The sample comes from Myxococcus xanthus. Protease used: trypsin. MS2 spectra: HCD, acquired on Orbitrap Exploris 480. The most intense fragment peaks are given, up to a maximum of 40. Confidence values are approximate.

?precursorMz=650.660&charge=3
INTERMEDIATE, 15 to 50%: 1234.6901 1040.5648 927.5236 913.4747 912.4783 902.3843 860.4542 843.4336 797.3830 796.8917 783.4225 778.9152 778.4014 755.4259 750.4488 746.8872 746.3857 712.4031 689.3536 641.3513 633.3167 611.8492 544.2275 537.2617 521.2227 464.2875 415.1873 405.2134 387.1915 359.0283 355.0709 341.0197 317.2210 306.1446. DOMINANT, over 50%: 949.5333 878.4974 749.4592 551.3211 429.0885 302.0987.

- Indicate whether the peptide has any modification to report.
  No, none to report.

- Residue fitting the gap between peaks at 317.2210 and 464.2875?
  The spacing of 147.0665 matches phenylalanine (F), whose residue mass is 147.0684.

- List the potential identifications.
  GEDLEATADVAEVVSFAVK (99%)

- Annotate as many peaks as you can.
  878.50 is y8 | 749.46 is y7 | 551.32 is y5 | 949.53 is y9 | 302.10 is b3 | 902.38 is b9 | 464.29 is y4 | 544.23 is b5 | 306.14 is SFA internal | 317.22 is y3 | 415.19 is b4 | 387.19 is a4 | 1234.69 is y12 | 405.21 is VSFA internal

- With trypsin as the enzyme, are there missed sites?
  None were missed.

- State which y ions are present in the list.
  y3, y4, y5, y7, y8, y9 and y12.

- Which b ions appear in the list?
  b3, b4, b5 and b9.